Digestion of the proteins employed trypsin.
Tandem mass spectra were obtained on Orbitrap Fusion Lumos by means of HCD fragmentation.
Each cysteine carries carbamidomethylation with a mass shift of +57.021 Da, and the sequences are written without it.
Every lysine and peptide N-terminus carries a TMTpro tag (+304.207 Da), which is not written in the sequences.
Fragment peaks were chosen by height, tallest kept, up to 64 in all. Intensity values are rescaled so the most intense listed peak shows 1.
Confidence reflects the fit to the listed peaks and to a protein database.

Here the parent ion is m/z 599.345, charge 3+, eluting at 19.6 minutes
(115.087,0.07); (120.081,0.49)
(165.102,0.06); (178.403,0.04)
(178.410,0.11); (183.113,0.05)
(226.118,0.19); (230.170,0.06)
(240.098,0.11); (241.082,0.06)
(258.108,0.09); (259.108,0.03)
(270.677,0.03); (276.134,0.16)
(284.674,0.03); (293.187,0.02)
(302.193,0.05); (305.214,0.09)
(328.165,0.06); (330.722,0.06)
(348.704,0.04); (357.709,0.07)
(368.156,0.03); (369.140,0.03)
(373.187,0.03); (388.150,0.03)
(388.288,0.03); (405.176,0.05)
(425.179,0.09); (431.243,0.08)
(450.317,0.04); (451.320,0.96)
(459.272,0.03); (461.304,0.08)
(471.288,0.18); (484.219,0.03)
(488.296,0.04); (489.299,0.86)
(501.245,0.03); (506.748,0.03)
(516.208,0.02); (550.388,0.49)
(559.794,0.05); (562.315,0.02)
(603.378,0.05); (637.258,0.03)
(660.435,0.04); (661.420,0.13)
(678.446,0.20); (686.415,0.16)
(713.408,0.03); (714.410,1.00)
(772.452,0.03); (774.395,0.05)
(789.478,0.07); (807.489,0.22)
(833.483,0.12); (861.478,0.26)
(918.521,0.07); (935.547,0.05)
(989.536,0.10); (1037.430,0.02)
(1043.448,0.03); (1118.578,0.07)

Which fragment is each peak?
- 451.320: y1
- 550.388: y2
- 678.446: y3
- 807.489: y4
- 935.547: y5
- 489.299: b2
- 714.410: b4
- 861.478: b5
- 989.536: b6
- 1118.578: b7
- 660.435: y3-18
- 661.420: y3-17
- 789.478: y4-18
- 918.521: y5-17
- 459.272: y5-18^2
- 471.288: b2-18
- 461.304: a2
- 686.415: a4
- 833.483: a5
- 226.118: internal-PQ
- 240.098: internal-QE-18
- 258.108: internal-QE
- 276.134: internal-QF
- 373.187: internal-PQF
- 405.176: internal-FQE
- 501.245: internal-PQFQ
- 120.081: imm. F
- 305.214: tag ion

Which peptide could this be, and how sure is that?
PSPQFQEQVK [99%]

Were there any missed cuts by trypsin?
There are none.